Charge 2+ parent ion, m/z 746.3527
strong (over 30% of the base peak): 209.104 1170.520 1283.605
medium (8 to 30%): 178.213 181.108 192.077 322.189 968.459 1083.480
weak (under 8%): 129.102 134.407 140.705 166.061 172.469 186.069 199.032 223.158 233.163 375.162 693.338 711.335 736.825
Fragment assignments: [(693.338, "y5+"), (968.459, "y7+"), (1083.480, "y8+"), (1170.520, "y9+"), (1283.605, "y10+"), (209.104, "b2+"), (322.189, "b3+"), (181.108, "a2+")]
Suggested sequence: AHISDFQFENQR
Certainty: highly likely, 90%
Elemental formula: C65H94N20O21
Calculated monoisotopic mass: 1490.6902 Da
Precursor mass error: +0.4 ppm
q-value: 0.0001
Residues whose order the peaks leave open: A1-H2, F6-Q7, F8-R12

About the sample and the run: The study's record names Spodoptera frugiperda and Trichoplusia ni. Sample conditions: strain: High Five; material: cells; extract: tryptic peptides, high pH reversed-phase prefractionated; method: MaxQuant Andromeda peak list, HCD FTMS. Enzyme: trypsin. Note that fragments of known charge are reported as if singly charged.